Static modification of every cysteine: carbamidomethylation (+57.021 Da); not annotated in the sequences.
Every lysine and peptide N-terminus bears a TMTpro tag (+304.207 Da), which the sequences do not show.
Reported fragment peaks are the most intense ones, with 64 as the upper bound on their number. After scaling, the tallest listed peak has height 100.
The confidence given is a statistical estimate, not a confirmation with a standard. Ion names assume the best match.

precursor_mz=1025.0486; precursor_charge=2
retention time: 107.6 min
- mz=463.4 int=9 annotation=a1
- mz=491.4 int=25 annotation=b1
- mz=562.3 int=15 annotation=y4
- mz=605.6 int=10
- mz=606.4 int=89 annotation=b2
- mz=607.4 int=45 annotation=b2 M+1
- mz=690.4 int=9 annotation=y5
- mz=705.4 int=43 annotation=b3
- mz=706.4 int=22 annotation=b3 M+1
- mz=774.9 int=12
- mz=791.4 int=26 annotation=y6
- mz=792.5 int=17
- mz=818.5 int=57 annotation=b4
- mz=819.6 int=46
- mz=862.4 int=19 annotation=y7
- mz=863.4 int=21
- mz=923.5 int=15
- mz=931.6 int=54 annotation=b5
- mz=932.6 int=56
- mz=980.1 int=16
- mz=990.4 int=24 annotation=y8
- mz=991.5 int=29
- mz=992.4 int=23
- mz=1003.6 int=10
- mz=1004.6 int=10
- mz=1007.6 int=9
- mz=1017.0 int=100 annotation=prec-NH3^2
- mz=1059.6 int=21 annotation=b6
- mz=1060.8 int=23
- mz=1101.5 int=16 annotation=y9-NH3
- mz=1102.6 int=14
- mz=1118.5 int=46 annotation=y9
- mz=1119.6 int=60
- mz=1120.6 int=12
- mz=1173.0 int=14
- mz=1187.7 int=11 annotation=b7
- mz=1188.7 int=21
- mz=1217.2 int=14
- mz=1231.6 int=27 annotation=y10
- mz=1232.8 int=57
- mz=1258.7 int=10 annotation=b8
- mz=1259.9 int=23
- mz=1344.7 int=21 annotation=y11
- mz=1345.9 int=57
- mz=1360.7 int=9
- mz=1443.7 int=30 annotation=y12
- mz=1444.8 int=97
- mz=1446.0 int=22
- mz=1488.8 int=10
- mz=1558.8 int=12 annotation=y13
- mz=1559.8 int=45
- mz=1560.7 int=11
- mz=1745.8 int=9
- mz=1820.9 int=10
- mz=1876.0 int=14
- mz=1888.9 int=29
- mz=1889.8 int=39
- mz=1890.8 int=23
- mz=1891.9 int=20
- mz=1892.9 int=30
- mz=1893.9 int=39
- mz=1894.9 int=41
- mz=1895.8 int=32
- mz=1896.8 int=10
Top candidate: WDVLIQQATQCLNR (confidence 0.99)
Mods: only the fixed ones
Elemental formula: C83[13C]7H146N24[15N]2O26S
Error: +1.4 ppm
Intensity explained: 41%
Bond coverage: 10 of 13
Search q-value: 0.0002
Protein: Heterogeneous nuclear ribonucleoprotein U-like protein 1 (HNRNPUL1, Q9BUJ2)
Protein positions: 477-490
Taxon: Homo sapiens
Residues whose order the peaks leave open: C11-R14

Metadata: The sample comes from Homo sapiens. The sample was digested using trypsin. Instrument: Orbitrap Fusion Lumos, CID. Low-resolution MS/MS; allow 0.5 m/z on fragment masses.